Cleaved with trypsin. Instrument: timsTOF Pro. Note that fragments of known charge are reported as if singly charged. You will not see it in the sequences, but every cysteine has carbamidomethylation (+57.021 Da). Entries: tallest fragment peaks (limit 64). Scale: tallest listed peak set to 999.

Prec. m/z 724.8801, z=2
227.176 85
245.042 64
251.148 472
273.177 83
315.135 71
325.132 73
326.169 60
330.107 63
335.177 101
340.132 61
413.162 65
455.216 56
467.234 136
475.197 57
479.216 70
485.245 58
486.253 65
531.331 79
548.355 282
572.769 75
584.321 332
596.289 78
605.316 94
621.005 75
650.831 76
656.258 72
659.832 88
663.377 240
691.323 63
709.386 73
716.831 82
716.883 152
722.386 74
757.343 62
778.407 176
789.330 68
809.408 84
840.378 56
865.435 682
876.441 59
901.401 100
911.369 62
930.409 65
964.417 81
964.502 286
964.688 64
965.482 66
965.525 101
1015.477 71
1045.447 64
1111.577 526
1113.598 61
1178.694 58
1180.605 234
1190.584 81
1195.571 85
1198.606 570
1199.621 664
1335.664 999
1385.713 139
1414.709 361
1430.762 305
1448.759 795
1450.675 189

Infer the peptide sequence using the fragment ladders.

A precursor at m/z 724.8801 with charge 2+ means a neutral mass of 1447.746 Da.

y fragments, read from the C-terminus, starting with one water and one proton (19.018):
y 548.355: +529.337 = an unassigned stretch
y 663.377: +115.022 = D
y 778.407: +115.030 = D
y 865.435: +87.028 = S
y 964.502: +99.067 = V
y 1111.577: +147.075 = F
y 1198.606: +87.029 = S
y 1335.664: +137.058 = H
From the last y ion to the whole peptide (MH+): 113.09 = L/I

b ladder, read from the N-terminal end, beginning with a proton (1.007):
b2 251.148: +250.141 = perhaps H + L/I (order unknown)
b4 485.245: +234.097 = perhaps A + Y, or F + S, or H + P (order unknown)
b5 584.321: +99.076 = V
b 901.401: +317.080 = an unassigned stretch
End of the b ladder to MH+ - H2O: 529.34 = an unassigned stretch

From these steps alone: LHSFVSDD<529.337>. Any L could be I.

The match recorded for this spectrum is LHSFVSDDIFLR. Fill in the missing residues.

- IFLR: calculated 529.338, observed 529.337
Whole peptide: calculated 1447.746 Da, measured 1447.746.

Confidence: 0.99
Interpreted peaks: 251.148 b2, 467.234 b4-18, 485.245 b4, 531.331 y4-17, 548.355 y4, 584.321 b5, 659.832 y11-17(2+), 663.377 y5, 778.407 y6, 865.435 y7, 901.401 b8, 964.502 y8, 1111.577 y9, 1180.605 y10-18, 1198.606 y10, 1335.664 y11